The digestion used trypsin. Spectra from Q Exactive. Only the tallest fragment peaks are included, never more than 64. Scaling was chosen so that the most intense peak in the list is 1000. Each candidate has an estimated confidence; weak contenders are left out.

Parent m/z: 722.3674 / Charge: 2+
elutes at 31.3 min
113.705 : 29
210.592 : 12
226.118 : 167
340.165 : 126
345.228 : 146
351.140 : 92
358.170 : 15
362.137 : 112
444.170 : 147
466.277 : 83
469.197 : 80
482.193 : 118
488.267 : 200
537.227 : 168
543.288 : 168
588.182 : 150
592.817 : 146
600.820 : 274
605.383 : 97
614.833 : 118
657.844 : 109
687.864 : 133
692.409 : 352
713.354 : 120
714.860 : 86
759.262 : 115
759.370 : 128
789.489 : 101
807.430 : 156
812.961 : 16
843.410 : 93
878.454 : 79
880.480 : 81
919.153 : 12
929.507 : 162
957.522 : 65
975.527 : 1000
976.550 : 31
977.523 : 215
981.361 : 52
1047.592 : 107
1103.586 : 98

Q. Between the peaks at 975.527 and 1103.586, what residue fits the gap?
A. Gap of 128.059 observed, consistent with residue mass 128.059 for glutamine (Q).

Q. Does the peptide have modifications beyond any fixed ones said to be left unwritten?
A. Yes, it bears deamidation on N7.

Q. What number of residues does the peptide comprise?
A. 13 residues in total.

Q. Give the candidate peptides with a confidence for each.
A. ENPQPAN(+0.98)SFLLGR
Match confidence: 99%

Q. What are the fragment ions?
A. 975.527 [y9]; 692.409 [y6]; 600.820 [y11(2+)]; 488.267 [y9(2+)]; 543.288 [y10-H2O(2+)]; 226.118 [internal-PQ]; 807.430 [y7]; 345.228 [y3]; 713.354 [prec-H2O(2+)]; 657.844 [y12(2+)]; 1103.586 [y10]; 605.383 [y5]; 469.197 [b4]; 957.522 [y9-H2O]

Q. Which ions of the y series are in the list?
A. y3, y5, y6, y7, y9, y10, y11 and y12.